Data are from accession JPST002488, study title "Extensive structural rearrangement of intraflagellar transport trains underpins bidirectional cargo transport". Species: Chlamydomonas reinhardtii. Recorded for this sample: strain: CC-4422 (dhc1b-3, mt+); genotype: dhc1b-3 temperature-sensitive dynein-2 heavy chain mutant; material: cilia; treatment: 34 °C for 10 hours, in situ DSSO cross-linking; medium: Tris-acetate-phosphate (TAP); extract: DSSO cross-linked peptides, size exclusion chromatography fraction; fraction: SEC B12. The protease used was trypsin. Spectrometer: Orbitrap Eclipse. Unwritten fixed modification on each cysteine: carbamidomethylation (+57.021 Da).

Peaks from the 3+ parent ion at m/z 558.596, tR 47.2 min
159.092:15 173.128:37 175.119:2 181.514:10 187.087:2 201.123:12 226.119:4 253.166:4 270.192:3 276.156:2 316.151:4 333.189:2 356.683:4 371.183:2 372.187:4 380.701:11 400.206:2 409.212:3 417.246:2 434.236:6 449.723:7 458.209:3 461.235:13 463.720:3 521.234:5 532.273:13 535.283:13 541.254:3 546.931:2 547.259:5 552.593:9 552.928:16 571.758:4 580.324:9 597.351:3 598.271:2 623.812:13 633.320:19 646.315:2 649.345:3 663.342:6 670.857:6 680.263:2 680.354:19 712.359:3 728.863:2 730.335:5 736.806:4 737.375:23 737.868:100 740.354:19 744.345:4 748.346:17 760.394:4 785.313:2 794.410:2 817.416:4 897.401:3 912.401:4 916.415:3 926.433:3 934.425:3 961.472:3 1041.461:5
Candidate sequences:
- IRFYCWDTAGQEK - 0.99
Elemental formula: C75H108N20O22S | Species: Chlamydomonas reinhardtii | Order not shown by the fragments: I1-R2, F3-Y4, G10-Q11, E12-K13
Peak identities:
159.092 15 imm(W)
173.128 37 ?
175.119 2 ?
181.514 10 ?
187.087 2 ?
201.123 12 ?
226.119 4 ?
253.166 4 b2-NH3
270.192 3 b2
276.156 2 y2
316.151 4 ?
333.189 2 ?
356.683 4 ?
371.183 2 ?
372.187 4 ?
380.701 11 ?
400.206 2 ?
409.212 3 ?
417.246 2 ?
434.236 6 ?
449.723 7 ?
458.209 3 ?
461.235 13 y4
463.720 3 b6 2+
521.234 5 b7 2+
532.273 13 y5
535.283 13 ?
541.254 3 ?
546.931 2 ?
547.259 5 ?
552.593 9 precursor-H2O 3+
552.928 16 precursor-H2O 3+ M+1
571.758 4 b8 2+
580.324 9 b4
597.351 3 ?
598.271 2 b9-H2O 2+
623.812 13 ?
633.320 19 y6
646.315 2 ?
649.345 3 ?
663.342 6 ?
670.857 6 ?
680.263 2 ?
680.354 19 ?
712.359 3 a5
728.863 2 ?
730.335 5 y7-H2O
736.806 4 ?
737.375 23 ?
737.868 100 ?
740.354 19 b5
744.345 4 ?
748.346 17 y7
760.394 4 ?
785.313 2 ?
794.410 2 ?
817.416 4 ?
897.401 3 ?
912.401 4 ?
916.415 3 y8-H2O
926.433 3 b6
934.425 3 y8
961.472 3 ?
1041.461 5 b7